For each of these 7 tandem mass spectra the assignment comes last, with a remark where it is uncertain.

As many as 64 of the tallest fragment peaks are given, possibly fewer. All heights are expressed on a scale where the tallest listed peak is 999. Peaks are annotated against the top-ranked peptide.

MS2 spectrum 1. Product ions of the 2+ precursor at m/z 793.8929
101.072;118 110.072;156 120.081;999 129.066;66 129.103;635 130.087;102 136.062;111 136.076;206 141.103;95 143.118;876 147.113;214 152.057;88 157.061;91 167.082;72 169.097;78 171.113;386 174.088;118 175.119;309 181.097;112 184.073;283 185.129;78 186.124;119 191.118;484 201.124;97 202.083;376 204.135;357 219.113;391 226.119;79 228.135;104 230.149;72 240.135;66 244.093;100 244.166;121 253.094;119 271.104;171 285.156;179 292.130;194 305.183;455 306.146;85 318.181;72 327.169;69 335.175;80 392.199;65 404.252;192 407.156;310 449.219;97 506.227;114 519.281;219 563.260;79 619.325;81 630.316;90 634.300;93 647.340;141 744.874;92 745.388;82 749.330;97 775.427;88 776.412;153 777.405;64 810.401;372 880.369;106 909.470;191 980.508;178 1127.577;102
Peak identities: nothing assigned
Shortlist: none found

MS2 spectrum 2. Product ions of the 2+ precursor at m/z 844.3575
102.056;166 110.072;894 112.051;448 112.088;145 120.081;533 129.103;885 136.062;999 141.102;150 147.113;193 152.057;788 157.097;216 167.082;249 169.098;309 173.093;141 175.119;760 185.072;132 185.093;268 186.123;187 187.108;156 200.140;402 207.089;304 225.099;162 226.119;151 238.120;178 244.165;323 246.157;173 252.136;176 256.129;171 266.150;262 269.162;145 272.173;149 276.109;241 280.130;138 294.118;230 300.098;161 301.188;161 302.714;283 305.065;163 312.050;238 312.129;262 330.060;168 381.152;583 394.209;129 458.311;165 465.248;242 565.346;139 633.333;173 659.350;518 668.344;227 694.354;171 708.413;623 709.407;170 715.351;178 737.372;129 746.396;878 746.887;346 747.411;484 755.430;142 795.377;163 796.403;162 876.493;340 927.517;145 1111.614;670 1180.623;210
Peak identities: 110.072 (Imm-H), 175.119 (y1), 1111.614 (y11-H3PO4), 381.152 (b4-H3PO4), 312.129 (b3), 294.118 (b3-H2O), 246.157 (y2), 102.056 (Imm-E), 458.311 (y4), 795.377 (parent-H3PO4^2+), 112.088 (Imm-R-NH3), 927.517 (y9-H3PO4), 755.430 (y7-H3PO4)
Shortlist:
1. SSHS[Phospho]PSTAS[Phospho]VELVAR | 85%
2. SSHS[Phospho]PST[Phospho]ASVELVAR | 10%

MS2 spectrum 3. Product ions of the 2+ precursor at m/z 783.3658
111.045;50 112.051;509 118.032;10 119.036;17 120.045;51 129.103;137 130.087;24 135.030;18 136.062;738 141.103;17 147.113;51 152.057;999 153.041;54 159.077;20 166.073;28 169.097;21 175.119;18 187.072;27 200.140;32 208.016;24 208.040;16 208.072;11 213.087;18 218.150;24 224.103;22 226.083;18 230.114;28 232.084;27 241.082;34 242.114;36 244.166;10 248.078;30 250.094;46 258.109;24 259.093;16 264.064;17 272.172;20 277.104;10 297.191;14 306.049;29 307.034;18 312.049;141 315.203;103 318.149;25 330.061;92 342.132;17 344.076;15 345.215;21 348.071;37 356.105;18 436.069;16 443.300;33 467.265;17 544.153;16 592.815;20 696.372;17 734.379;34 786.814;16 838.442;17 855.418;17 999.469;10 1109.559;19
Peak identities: 129.103 (y1-H2O), 315.203 (y3), 147.113 (y1), 734.379 (parent-H3PO4^2+), 200.140 (b2), 218.150 (y2), 130.087 (y1-NH3), 855.418 (y8), 297.191 (y3-H2O), 999.469 (y10)
Shortlist:
1. KAST[Phospho]VGSPDEAQPAK | 45%
2. KAS[Phospho]TVGSPDEAQPAK | 30%
3. KASTVGS[Phospho]PDEAQPAK | 15%

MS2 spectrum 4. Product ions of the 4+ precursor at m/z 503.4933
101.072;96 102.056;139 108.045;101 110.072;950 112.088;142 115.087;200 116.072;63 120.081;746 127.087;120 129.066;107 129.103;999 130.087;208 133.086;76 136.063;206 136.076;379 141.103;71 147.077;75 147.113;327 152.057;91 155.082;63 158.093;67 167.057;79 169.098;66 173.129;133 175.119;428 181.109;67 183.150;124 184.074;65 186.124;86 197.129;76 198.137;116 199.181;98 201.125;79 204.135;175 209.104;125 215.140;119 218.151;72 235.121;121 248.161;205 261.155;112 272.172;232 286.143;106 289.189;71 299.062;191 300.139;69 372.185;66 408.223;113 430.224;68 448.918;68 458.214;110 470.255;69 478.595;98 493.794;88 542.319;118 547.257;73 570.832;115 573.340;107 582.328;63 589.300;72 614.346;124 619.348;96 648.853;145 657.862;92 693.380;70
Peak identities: 110.072 (Imm-H), 175.119 (y1), 648.853 (y13-H2O^2+), 112.088 (Imm-R-NH3), 614.346 (y12^2+), 542.319 (y10^2+), 570.832 (y11^2+), 573.340 (y5), 657.862 (y13^2+), 493.794 (y9^2+), 186.124 (y3-H2O^2+), 300.139 (b6-H3PO4^2+), 158.093 (y1-NH3)
Shortlist:
1. S[Phospho]SHAPHSSGPSLGRPSLTR | 40%
2. SS[Phospho]HAPHSSGPSLGRPSLTR | 40%
3. SSHAPHS[Phospho]SGPSLGRPSLTR | 5%

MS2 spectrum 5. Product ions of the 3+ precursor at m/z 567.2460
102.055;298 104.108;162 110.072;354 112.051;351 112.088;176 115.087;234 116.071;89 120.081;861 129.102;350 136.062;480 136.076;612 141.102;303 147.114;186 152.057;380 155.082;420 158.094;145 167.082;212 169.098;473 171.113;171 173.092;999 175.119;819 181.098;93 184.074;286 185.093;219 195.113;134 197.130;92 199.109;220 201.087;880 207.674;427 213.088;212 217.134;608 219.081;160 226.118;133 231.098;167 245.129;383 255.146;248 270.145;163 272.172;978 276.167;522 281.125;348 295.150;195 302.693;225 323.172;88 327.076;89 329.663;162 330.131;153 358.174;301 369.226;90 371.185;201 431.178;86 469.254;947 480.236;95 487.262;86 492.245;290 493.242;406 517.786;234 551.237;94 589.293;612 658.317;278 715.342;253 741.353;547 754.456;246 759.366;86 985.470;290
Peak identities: 173.092 (a2), 201.087 (b2), 120.081 (Imm-F), 175.119 (y1), 589.293 (y5), 276.167 (y2), 102.055 (Imm-E), 492.245 (y4), 658.317 (y6-H3PO4), 295.150 (y5^2+), 112.088 (Imm-R-NH3), 270.145 (internal TPA), 329.663 (y6-H3PO4^2+), 330.131 (b3), 158.094 (y1-NH3), 551.237 (y9^2+), 759.366 (y7-H3PO4), 431.178 (b4)
Shortlist:
1. AEETPAPFTS[Phospho]PSETR | 98%

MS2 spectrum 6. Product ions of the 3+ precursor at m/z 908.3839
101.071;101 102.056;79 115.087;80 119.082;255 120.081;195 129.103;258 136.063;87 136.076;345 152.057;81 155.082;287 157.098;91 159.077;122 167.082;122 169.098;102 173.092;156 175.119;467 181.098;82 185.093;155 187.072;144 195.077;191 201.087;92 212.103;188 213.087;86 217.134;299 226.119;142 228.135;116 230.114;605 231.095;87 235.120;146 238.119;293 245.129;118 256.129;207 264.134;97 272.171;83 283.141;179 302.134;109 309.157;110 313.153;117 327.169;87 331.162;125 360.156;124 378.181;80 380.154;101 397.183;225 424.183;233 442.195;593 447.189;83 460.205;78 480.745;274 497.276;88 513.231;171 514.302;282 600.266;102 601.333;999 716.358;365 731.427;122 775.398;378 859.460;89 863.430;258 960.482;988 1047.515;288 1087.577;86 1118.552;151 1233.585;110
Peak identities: 601.333 (y5), 960.482 (y8), 230.114 (b2), 442.195 (b4-H2O), 175.119 (y1), 716.358 (y6), 136.076 (Imm-Y), 217.134 (internal PF-CO), 238.119 (internal PGT-H2O), 1047.515 (y9), 155.082 (internal PG), 514.302 (y4), 480.745 (y8^2+), 863.430 (y7), 256.129 (internal PGT), 120.081 (Imm-F), 212.103 (b2-H2O), 513.231 (b5-H2O), 173.092 (internal AT), 185.093 (internal SP), 1118.552 (y10), 187.072 (internal AD), 331.162 (b3), 360.156 (internal PFD), 159.077 (internal GT), 167.082 (internal SP-H2O), 245.129 (internal PF), 313.153 (b3-H2O), 1233.585 (y11), 302.134 (internal TEA), 101.071 (Imm-Q), 201.087 (internal EA), 157.098 (internal SP-CO), 497.276 (y4-NH3), 327.169 (internal PGTA), 213.087 (b2-NH3), 447.189 (internal SPFD), 102.056 (Imm-E), 460.205 (b4)
Shortlist:
1. TQTEATSDS[Phospho]YPGTADASPFDSPLER | 50%
2. TQTEATSDSYPGT[Phospho]ADASPFDSPLER | 25%
3. TQTEATS[Phospho]DSYPGTADASPFDSPLER | 15%
4. TQTEAT[Phospho]SDSYPGTADASPFDSPLER | 5%

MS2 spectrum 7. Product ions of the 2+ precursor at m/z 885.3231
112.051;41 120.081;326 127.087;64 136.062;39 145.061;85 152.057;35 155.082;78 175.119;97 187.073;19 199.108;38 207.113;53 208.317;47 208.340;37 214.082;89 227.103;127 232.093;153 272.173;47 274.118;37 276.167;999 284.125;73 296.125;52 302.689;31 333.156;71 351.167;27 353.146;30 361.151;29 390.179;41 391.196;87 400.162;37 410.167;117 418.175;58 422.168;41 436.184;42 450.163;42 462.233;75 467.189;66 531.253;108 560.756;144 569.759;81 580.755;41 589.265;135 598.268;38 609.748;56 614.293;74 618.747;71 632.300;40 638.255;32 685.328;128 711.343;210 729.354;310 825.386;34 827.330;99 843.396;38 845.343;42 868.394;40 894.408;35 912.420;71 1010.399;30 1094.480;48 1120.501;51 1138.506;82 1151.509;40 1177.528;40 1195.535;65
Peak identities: 276.167 (y2), 120.081 (Imm-F), 729.354 (y7-H3PO4), 232.093 (b3), 227.103 (internal PE), 531.253 (y5-H3PO4), 827.330 (y7), 175.119 (y1), 214.082 (b3-H2O), 391.196 (y3), 145.061 (b2), 155.082 (internal GP), 462.233 (y4), 284.125 (internal GPE), 618.747 (y11-H3PO4^2+), 127.087 (internal GP-CO), 418.175 (b5-H2O), 436.184 (b5), 845.343 (b9-H3PO4), 632.300 (y6-H3PO4), 199.108 (internal PT), 843.396 (y8-H3PO4), 1010.399 (y9-H3PO4), 361.151 (b4-H2O), 187.073 (internal AD)
Shortlist:
1. SGSFGPES[Phospho]NPTS[Phospho]ADTR | 90%
2. SGSFGPES[Phospho]NPT[Phospho]SADTR | 5%

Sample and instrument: The sample under study is from Neurospora crassa. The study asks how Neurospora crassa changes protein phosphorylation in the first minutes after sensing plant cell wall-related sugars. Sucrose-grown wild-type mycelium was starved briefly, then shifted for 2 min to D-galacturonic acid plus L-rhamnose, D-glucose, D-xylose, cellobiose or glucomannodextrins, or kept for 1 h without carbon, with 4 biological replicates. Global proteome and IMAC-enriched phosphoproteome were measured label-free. Sample conditions: strain: FGSC 2489; genotype: wild type; medium: Vogel's salts, pre-grown on 2% sucrose; treatment: D-xylose; dose: 2 mM; time: 2 minute; extract: IMAC phosphopeptide enrichment. The peptides result from digestion with trypsin. These spectra were measured on Q Exactive.